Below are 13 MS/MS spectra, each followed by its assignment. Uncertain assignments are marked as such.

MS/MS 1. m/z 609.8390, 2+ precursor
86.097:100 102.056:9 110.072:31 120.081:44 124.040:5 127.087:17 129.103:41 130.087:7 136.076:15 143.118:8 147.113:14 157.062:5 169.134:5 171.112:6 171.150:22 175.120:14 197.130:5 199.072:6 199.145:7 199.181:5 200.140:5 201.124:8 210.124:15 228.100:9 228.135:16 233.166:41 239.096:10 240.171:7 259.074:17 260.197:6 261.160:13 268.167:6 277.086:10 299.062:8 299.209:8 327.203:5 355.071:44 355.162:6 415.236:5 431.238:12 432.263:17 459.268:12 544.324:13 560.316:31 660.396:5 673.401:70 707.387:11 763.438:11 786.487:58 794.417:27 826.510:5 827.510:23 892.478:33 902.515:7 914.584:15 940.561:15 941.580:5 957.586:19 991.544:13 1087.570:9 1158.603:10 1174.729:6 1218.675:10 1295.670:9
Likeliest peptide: K(fo)AVEFQDILK
P(correct): 50%
Alternative assignments: other - 50%
Assignments: imm. L/I (86.097) | imm. F (120.081) | a1 (129.103) | y7 (892.478) | b2 (228.135) | b2-H2O (210.124) | y1 (147.113) | y8 (991.544) | y6 (763.438) | parent (1218.675) | imm. E (102.056) | a3 (299.209) | y1-NH3 (130.087) | y2 (260.197) | a2 (200.140) | b3 (327.203)

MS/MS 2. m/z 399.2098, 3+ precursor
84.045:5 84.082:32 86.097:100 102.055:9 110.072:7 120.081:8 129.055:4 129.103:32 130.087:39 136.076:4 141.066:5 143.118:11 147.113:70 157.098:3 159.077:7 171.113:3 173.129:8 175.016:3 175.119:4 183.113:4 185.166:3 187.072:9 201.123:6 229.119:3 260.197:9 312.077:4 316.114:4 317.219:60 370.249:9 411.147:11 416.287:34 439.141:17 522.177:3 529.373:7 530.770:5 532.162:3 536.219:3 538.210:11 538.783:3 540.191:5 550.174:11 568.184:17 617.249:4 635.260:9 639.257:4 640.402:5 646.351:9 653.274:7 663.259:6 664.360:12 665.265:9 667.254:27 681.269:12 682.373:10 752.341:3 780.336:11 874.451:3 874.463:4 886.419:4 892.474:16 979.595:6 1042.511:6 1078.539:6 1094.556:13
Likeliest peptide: VGEEVEIVGIK plus an aluminium ion in place of three protons (+23.958 Da), site not determined
P(correct): 90%
Alternative assignments: none in contention
Assignments: imm. L/I (86.097) | y1 (147.113) | y3 (317.219) | y1-NH3 (130.087) | y4 (416.287) | a2 (129.103) | imm. K-NH3 (84.082) | b6 (667.254) | b4 (439.141) | y8-H2O (892.474) | b5 (538.210) | a4 (411.147) | b7 (780.336) | GI-CO internal (143.118) | GE internal (187.072) | y2 (260.197) | imm. E (102.055) | GE-CO internal (159.077) | y5 (529.373) | y10-H2O (1078.539) | VE-CO internal (201.123) | y6-H2O (640.402) | imm. E-H2O (84.045) | a6 (639.257) | GI internal (171.113) | a7 (752.341) | VE internal (229.119) | b2 (157.098)

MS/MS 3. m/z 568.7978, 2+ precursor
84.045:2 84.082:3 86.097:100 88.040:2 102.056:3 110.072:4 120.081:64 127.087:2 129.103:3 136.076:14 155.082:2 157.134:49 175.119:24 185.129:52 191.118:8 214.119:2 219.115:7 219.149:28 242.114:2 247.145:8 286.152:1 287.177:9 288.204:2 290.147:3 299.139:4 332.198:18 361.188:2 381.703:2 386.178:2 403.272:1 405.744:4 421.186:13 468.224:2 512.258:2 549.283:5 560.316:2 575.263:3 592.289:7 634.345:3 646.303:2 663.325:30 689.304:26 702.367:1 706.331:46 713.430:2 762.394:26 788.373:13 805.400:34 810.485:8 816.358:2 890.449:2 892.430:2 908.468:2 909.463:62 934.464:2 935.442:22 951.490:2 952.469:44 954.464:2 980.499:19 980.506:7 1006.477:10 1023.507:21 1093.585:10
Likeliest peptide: IAFVNK(carb)MDR
P(correct): 75%
Alternative assignments: LAFVNK(carb)MDR - 15%
The I/L forms fit the peaks equally well.
Assignments, assuming the first: imm. L/I (86.097) | imm. F (120.081) | b2 (185.129) | a2 (157.134) | y5 (706.331) | y7 (952.469) | y6 (805.400) | FV-CO internal (219.149) | y5-NH3 (689.304) | y1 (175.119) | y7-NH3 (935.442) | y8 (1023.507) | b3 (332.198) | y6-NH3 (788.373) | y3 (421.186) | y8-NH3 (1006.477) | AF-CO internal (191.118) | FV internal (247.145) | y4 (592.289) | AF internal (219.115) | y2 (290.147) | y4-NH3 (575.263) | FVN internal (361.188) | y7-NH3 2+ (468.224) | imm. D (88.040) | y8 2+ (512.258) | VN internal (214.119) | y7-H2O (934.464) | NK(carb) internal (286.152)

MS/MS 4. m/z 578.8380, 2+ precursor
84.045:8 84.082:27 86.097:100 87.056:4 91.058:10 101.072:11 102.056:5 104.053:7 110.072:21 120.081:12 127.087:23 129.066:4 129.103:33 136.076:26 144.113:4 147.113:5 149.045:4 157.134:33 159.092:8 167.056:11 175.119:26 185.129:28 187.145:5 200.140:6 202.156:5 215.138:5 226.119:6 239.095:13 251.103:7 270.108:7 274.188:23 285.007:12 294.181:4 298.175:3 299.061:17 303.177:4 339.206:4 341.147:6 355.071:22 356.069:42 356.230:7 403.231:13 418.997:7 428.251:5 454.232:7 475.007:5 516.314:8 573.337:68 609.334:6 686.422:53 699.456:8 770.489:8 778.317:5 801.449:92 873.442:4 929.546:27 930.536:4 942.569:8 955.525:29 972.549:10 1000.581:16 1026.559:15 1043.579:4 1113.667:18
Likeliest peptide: LAK(carb)DLGIEVR
P(correct): 90%
Alternative assignments: none in contention
Assignments: imm. L/I (86.097) | y7 (801.449) | y5 (573.337) | y6 (686.422) | a2 (157.134) | y8-NH3 (955.525) | b2 (185.129) | y1 (175.119) | y2 (274.188) | y9-NH3 (1026.559) | y3 (403.231) | y8 (972.549) | y4 (516.314) | imm. E-H2O (84.045) | b3 (356.230) | b4-NH3 (454.232) | imm. E (102.056) | y9 (1043.579) | b3-NH3 (339.206)

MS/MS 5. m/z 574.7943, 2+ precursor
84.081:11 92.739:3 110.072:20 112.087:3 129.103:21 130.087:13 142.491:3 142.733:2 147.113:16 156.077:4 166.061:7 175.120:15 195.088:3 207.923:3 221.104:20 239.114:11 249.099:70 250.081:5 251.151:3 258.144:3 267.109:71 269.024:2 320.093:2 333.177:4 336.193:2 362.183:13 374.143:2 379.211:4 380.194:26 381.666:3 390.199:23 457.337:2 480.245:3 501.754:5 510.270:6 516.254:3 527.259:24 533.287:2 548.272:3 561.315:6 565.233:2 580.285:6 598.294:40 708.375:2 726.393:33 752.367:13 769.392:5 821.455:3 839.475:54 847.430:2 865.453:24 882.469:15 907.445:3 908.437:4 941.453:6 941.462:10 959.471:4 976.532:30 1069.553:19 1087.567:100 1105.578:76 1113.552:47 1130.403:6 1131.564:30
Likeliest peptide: EHLK(carb)AHGGEK
P(correct): 90%
Alternative assignments: none in contention
Assignments: b2 (267.109) | b2-H2O (249.099) | y6 (598.294) | b3 (380.194) | y5 (527.259) | y8-NH3 (865.453) | y4 (390.199) | y1-H2O (129.103) | imm. H (110.072) | y1 (147.113) | y7-NH3 (752.367) | b3-H2O (362.183) | y1-NH3 (130.087) | imm. K-NH3 (84.081) | a2 (239.114) | y6-H2O (580.285) | y9 2+ (510.270) | y7 (769.392) | y9-NH3 2+ (501.754) | y3 (333.177) | y2-H2O (258.144) | HL internal (251.151) | HG internal (195.088) | b4-H2O (533.287)

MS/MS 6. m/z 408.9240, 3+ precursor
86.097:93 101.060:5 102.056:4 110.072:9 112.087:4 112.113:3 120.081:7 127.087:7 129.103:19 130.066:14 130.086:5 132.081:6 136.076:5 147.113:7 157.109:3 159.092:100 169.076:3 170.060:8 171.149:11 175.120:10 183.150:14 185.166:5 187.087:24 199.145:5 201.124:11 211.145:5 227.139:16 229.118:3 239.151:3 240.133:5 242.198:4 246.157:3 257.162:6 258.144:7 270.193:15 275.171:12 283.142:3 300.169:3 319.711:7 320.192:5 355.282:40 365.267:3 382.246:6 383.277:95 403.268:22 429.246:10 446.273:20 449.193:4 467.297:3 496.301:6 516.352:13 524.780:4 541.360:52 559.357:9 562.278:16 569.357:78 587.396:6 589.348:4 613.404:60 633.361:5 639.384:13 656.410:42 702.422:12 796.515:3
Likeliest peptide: RLLWPIK(carb)QK
P(correct): 90%
Alternative assignments: none in contention
Assignments: imm. W (159.092) | b3 (383.277) | imm. L/I (86.097) | b4 (569.357) | a4 (541.360) | y5 (656.410) | a3 (355.282) | y3 (446.273) | y1-H2O (129.103) | b2 (270.193) | PI-CO internal (183.150) | y5-NH3 (639.384) | y2 (275.171) | y3-NH3 (429.246) | y4 (559.357) | b2-NH3 2+ (127.087) | y1 (147.113) | y2-NH3 (258.144) | PIK(carb) internal (382.246) | y2-H2O (257.162) | y5-NH3 2+ (320.192) | y1-NH3 (130.086) | PI internal (211.145) | a2 (242.198) | imm. R-NH3 (112.087) | LW internal (300.169) | b3-H2O (365.267)

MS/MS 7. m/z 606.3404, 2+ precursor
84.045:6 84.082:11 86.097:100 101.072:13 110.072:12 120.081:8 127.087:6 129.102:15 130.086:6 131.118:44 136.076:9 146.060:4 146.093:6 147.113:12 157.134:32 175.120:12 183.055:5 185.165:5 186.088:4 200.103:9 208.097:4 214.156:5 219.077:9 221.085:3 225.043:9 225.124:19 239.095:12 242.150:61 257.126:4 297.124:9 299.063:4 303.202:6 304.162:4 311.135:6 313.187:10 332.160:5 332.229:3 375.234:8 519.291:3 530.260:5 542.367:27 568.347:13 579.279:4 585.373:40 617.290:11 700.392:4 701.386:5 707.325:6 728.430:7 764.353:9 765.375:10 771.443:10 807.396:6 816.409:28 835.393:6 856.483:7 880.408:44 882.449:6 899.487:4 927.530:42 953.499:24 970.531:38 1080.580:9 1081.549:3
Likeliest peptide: LQAQADPLGK(carb)K
P(correct): 90%
Alternative assignments: none in contention
Assignments: imm. L/I (86.097) | b2 (242.150) | y5 (585.373) | y9 (970.531) | y9-NH3 (953.499) | b2-NH3 (225.124) | y1-H2O (129.102) | y5-NH3 (568.347) | imm. Q (101.072) | y1 (147.113) | imm. K-NH3 (84.082) | b3 (313.187) | y7 (771.443) | QA internal (200.103) | y10-H2O (1080.580) | y3 (375.234) | y1-NH3 (130.086) | b7-NH3 (707.325) | imm. Q-NH3 (84.045) | a2 (214.156) | y6 (700.392) | y8 (899.487) | y10-NH3 (1081.549)

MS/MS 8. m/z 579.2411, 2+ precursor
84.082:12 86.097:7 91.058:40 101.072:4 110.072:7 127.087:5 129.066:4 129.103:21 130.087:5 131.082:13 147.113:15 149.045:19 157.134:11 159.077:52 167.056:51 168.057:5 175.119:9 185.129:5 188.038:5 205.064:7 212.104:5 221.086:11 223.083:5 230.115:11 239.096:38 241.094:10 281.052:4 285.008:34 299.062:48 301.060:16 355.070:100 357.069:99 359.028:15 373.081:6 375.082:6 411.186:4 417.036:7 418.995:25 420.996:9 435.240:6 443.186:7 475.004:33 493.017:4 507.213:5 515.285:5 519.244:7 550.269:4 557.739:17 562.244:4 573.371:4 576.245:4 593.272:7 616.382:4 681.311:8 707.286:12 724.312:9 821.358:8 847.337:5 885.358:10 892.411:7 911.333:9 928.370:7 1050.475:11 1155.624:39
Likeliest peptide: TGAGM(ox)MDC(cam)K(carb)K
P(correct): 75%
Alternative assignments: TGAGMM(ox)DC(cam)K(carb)K - 5%; other - 20%
The fragments leave the site open.
Assignments, assuming the first: b2 (159.077) | y1-H2O (129.103) | y1 (147.113) | a2 (131.082) | y5-NH3 (707.286) | imm. K-NH3 (84.082) | b3 (230.115) | y5 (724.312) | y4 (593.272) | y7 (928.370) | y1-NH3 (130.087) | b3-H2O (212.104) | y4-NH3 (576.245)

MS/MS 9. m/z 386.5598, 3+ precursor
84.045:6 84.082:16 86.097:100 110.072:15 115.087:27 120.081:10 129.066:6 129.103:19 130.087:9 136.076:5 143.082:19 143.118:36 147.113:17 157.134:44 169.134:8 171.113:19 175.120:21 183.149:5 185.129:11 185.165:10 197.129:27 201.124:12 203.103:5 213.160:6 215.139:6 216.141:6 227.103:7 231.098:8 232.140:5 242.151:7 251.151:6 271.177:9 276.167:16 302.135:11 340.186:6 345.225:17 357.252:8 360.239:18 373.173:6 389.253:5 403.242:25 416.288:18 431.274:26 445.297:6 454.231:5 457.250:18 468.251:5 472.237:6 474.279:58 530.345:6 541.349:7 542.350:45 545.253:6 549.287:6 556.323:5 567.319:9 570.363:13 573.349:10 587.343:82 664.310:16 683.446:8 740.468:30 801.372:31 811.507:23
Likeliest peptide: VLTEAAVAGK(carb)R
P(correct): 90%
Alternative assignments: none in contention
Assignments: imm. L/I (86.097) | y4 (474.279) | y3 (403.242) | y1 (175.120) | y4-NH3 (457.250) | TEA internal (302.135) | a2 (185.165) | y5 (573.349) | b6-H2O (567.319) | AAV internal (242.151) | b2 (213.160) | TEAA internal (373.173) | imm. E-H2O (84.045) | y5-NH3 (556.323)

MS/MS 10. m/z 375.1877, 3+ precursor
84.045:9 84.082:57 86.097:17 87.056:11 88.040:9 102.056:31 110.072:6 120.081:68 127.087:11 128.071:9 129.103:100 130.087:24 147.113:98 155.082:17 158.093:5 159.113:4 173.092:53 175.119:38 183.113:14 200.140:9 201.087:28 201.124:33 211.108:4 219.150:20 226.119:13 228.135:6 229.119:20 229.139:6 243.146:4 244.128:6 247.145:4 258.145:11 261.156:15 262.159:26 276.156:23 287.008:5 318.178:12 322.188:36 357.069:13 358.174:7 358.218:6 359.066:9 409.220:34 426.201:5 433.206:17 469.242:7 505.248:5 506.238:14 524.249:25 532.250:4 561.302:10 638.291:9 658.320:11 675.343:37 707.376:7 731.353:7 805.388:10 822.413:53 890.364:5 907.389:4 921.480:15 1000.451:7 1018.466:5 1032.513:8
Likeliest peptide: AKDK(carb)NDSFR
P(correct): 55%
Alternative assignments: (carb)-AKDKNDSFR - 20%; AK(carb)DKNDSFR - 15%
The fragments leave the site open.
Assignments, assuming the first: imm. F (120.081) | imm. K-NH3 (84.082) | y1 (175.119) | y2 (322.188) | y3 (409.220) | y4 (524.249) | b2-NH3 (183.113) | y4-H2O (506.238) | imm. N (87.056) | imm. D (88.040) | b2 (200.140) | y5 (638.291) | b4-NH3 (469.242) | b6 2+ (358.174) | y1-NH3 (158.093) | y7-NH3 (907.389)

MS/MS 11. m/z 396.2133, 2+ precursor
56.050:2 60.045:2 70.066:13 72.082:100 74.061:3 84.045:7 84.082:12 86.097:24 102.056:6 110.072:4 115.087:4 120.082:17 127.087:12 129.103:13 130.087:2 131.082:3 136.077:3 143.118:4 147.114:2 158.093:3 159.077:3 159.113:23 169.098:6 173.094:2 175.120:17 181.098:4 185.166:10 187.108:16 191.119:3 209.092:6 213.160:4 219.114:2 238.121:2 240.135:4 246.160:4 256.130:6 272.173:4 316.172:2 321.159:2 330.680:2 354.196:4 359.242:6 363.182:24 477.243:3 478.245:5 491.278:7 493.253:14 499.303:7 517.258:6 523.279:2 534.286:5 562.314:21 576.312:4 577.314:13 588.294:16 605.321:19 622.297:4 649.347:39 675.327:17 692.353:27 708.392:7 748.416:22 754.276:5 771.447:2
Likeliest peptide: VSAK(carb)GMR
P(correct): 90%
Alternative assignments: none in contention
Assignments: imm. V (72.082) | y6 (692.353) | y3 (363.182) | a2 (159.113) | y5 (605.321) | y1 (175.120) | y6-NH3 (675.327) | b2 (187.108) | y5-NH3 (588.294) | y4-NH3 (517.258) | b2-H2O (169.098) | y4 (534.286) | b3-H2O (240.135) | y1-NH3 (158.093) | SA-CO internal (131.082) | SA internal (159.077) | imm. S (60.045)

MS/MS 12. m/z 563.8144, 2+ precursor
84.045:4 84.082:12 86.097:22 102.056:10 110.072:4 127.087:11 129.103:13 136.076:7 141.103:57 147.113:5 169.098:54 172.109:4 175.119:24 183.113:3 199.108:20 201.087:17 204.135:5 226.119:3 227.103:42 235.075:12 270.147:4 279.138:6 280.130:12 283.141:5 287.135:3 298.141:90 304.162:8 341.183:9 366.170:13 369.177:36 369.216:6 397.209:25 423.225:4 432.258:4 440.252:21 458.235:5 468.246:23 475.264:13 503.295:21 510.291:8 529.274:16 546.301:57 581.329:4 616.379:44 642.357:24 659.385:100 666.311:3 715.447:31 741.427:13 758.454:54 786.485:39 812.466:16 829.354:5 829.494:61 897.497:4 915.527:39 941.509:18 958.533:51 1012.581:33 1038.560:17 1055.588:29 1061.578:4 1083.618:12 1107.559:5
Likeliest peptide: APEAVIAK(carb)ER
P(correct): 90%
Alternative assignments: none in contention
Assignments: y5 (659.385) | b3 (298.141) | y7 (829.494) | a2 (141.103) | y4 (546.301) | y6 (758.454) | b2 (169.098) | y8 (958.533) | PE internal (227.103) | b4 (369.177) | y9 (1055.588) | PEAV internal (397.209) | y1 (175.119) | y5-NH3 (642.357) | b5 (468.246) | imm. L/I (86.097) | a5 (440.252) | PE-CO internal (199.108) | y8-NH3 (941.509) | y9-NH3 (1038.560) | EA internal (201.087) | y7-NH3 (812.466) | y4-NH3 (529.274) | y3 (475.264) | y6-NH3 (741.427) | b3-H2O (280.130) | imm. E (102.056) | a4 (341.183) | PEAVI internal (510.291) | y2 (304.162) | y3-NH3 (458.235) | a3 (270.147) | imm. E-H2O (84.045) | b6 (581.329) | y2-NH3 (287.135)

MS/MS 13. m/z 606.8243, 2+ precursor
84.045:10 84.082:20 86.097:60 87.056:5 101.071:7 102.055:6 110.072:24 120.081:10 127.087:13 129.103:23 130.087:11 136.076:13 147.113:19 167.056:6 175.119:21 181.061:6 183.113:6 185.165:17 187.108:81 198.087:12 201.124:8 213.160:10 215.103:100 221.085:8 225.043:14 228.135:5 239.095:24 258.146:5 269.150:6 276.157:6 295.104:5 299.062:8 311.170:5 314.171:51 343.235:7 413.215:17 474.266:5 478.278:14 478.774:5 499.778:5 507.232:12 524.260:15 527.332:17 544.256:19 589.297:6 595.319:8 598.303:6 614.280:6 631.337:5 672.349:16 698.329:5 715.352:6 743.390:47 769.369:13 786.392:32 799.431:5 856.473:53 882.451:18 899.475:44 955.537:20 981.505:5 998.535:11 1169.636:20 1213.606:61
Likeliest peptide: DVVLAK(carb)MHEK
P(correct): 90%
Alternative assignments: none in contention
Assignments: b2 (215.103) | a2 (187.108) | imm. L/I (86.097) | b3 (314.171) | y7 (899.475) | y6 (786.392) | imm. H (110.072) | y1-H2O (129.103) | imm. K-NH3 (84.082) | y4 (544.256) | y1 (147.113) | y7-NH3 (882.451) | VL-CO internal (185.165) | y3 (413.215) | y6-NH3 (769.369) | y1-NH3 (130.087) | VL internal (213.160) | imm. E-H2O (84.045) | imm. E (102.055) | y2 (276.157) | y5 (715.352) | y8 2+ (499.778) | y2-H2O (258.146) | y5-NH3 (698.329)

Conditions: In terms of species, the sample is from Enterobacter cloacae. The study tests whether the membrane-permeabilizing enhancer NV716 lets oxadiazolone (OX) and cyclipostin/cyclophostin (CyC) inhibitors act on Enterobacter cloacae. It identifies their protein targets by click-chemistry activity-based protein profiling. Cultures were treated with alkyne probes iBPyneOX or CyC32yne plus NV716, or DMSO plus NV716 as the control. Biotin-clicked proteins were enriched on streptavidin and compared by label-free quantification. Digestion: trypsin. The experiment used Q Exactive Plus as its mass spectrometer. Processing: isotope clusters collapsed and converted to charge 1; other peaks left as measured.